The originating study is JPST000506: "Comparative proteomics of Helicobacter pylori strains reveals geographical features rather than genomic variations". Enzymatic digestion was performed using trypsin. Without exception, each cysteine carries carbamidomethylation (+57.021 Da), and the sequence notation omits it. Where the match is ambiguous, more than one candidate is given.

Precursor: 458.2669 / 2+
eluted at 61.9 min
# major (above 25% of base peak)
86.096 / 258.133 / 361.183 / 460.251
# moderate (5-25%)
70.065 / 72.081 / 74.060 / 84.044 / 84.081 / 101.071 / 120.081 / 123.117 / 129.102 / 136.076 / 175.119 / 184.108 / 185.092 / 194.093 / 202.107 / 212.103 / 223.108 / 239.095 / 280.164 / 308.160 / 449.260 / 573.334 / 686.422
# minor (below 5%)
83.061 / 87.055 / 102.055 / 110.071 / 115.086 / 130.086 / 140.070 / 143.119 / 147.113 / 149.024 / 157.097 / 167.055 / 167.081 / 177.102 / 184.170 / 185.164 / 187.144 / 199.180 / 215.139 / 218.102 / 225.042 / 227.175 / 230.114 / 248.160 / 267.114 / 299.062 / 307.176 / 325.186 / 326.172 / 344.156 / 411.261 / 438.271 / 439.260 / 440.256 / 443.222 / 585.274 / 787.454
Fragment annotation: 175.119 = y1 +R, 361.183 = y3 +GE, 460.251 = y4 +V, 573.334 = y5 +L, 686.422 = y6 +L, 230.114 = b2 +QT, 344.156 = y3-17, 443.222 = y4-17, 212.103 = b2-18, 325.186 = b3-18, 326.172 = b3-17, 438.271 = b4-18, 439.260 = b4-17, 101.071 = a1, 449.260 = precursor-18^2, 129.102 = internal-VG-28, 157.097 = internal-VG, 187.144 = internal-TL-28, 199.180 = internal-LL-28, 215.139 = internal-TL, 227.175 = internal-LL, 72.081 = Imm-V, 74.060 = Imm-T, 84.044 = Imm-E-18, 86.096 = Imm-L/I, 102.055 = Imm-E
Possible identities:
1. QTLLVGER, probability 0.99
Modified residues: none
Elemental formula: C39H70N12O13
Calculated mass: 914.5185 Da
Bonds covered: 5 of 7
Neutral mass: 914.519 Da
Residues the ladder does not order: Q1-T2, G6-E7